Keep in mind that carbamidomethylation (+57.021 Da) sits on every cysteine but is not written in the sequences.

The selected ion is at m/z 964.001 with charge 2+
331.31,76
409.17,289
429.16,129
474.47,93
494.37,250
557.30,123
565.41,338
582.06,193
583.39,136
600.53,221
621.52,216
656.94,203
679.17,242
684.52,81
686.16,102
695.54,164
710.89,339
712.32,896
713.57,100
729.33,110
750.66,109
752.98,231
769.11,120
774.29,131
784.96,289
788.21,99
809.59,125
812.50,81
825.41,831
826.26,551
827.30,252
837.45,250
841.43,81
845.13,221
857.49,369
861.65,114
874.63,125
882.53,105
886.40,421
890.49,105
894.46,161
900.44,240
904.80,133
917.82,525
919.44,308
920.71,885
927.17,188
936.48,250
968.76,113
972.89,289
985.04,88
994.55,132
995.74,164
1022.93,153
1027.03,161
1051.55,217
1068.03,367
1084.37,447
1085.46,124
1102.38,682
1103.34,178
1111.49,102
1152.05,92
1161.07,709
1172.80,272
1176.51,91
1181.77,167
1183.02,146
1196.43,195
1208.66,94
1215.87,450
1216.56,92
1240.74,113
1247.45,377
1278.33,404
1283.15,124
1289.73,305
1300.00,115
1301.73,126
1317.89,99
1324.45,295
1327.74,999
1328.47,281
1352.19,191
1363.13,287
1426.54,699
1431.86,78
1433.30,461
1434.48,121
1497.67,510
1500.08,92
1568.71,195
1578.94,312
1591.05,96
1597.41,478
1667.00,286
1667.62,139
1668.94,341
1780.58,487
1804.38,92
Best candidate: DVNTAVM[+15.9949]ELLIM[+15.9949]AYALK (confidence 0.99)
PTMs: oxidation on M7 and oxidation on M12; Molecular formula: C85H143N19O27S2; Theoretical neutral mass: 1925.9842 Da; Explained intensity: 30%; Cleavages seen: 11 of 16; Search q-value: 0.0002; Precursor neutral mass: 1925.987 Da
Explained peaks: 1327.74 is y_11, 712.32 is y_6, 825.41 is y_7, 1426.54 is y_12, 1102.38 is b_10, 826.26 is y_7 isotope, 1497.67 is y_13, 1780.58 is b_16, 1084.37 is b_10-18, 565.41 is y_5, 494.37 is y_4, 1051.55 is y_9, 582.06 is b_6-18 or y_10-18^2+, 1103.34 is b_10 isotope, 1667.62 is b_15, 729.33 is b_7-18, 331.31 is y_3

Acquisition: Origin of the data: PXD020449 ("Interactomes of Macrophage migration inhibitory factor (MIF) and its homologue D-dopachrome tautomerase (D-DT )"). The sample is from Mus musculus. Recorded for this sample: strain: NIH 3T3; material: fibroblast cell lysate; extract: streptavidin pull-down of biotinylated proteins, SDS-PAGE gel slices. The protease used was trypsin. Fragment m/z values are accurate only to about 0.5.